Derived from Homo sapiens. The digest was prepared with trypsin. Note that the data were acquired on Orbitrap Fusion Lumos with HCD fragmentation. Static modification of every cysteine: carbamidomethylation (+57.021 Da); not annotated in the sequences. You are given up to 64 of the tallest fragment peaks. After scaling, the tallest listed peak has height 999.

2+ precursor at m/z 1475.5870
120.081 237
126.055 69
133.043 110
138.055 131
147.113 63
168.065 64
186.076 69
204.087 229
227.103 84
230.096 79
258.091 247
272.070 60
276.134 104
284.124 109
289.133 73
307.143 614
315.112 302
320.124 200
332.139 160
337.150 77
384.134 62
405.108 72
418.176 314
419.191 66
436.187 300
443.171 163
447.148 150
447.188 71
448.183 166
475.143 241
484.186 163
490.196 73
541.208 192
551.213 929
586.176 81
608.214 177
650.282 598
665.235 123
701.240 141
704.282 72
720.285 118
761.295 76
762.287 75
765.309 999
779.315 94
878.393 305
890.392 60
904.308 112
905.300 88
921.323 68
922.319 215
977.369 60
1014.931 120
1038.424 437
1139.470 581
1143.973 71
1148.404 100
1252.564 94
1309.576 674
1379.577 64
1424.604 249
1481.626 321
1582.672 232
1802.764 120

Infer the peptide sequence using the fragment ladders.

At charge 2+, a precursor m/z of 1475.5870 gives a neutral mass of 2949.159 Da.

y series from the C-terminal end, starting value H2O + H+ (19.018):
y1 147.113: +128.095 = K
y2 307.143: +160.030 = C(+57.02)
y3 436.187: +129.044 = E
y4 551.213: +115.026 = D
y5 650.282: +99.069 = V
y6 765.309: +115.027 = D
y7 878.393: +113.084 = L/I
y8 1038.424: +160.031 = C(+57.02)
y9 1139.470: +101.046 = T
y10 1252.564: +113.094 = L/I
y11 1309.576: +57.012 = G
y12 1424.604: +115.028 = possibly D
y13 1481.626: +57.022 = G
y14 1582.672: +101.046 = T
y16 1802.764: +220.092 = a gap that may be G + Y (this step gives no order)
From the final y ion to the whole peptide (MH+): 1147.40 = a gap, left open

The b ions, taken from the N-terminus, build up from a proton (1.007):
b ion 320.124: +319.117 = a gap, left open
b ion 448.183: +128.059 = Q
b ion 608.214: +160.031 = C(+57.02)
b ion 665.235: +57.021 = G
b ion 762.287: +97.052 = P
b ion 922.319: +160.032 = C(+57.02)
b ion 1148.404: +226.085 = a gap that may be E + P (this step gives no order)

Sequence with mass gaps: (319.117 Da)QCGPC(226.085 Da)(220.092 Da)TG(115.028 Da)GLTCLDVDECK. L is written for L/I.

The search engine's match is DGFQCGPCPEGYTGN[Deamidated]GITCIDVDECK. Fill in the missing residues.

319.117 = DGF (calculated 319.117)
226.085 = PE (calculated 226.095)
220.092 = GY (calculated 220.085)
115.028 = N[Deamidated] (calculated 115.027)
The whole peptide comes to 2949.156 Da, against 2949.159 measured.

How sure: secure
Marked peaks: y6 765.309; y4 551.213; y11 1309.576; y2 307.143; y5 650.282; y9 1139.470; y8 1038.424; y13 1481.626; y3-H2O 418.176; y7 878.393; internal CGP 315.112; y3 436.187; y12 1424.604; internal PC 258.091; internal CGPC 475.143; F immonium 120.081; y14 1582.672; b8 922.319; b3 320.124; internal PCPEG 541.208; b5 608.214; b4 448.183; internal PCPE 484.186; internal QCGP 443.171; b6 665.235; y16 1802.764; y18 2+ 1014.931; b8-H2O 904.308; C(cam) immonium 133.043; internal PEG 284.124; internal FQ 276.134; b10 1148.404; y10 1252.564; b8-NH3 905.300; internal PE 227.103; internal PC-CO 230.096; b7 762.287; y2-H2O 289.133; internal TCID 490.196; internal DEC 405.108; internal PEGY 447.188; y1 147.113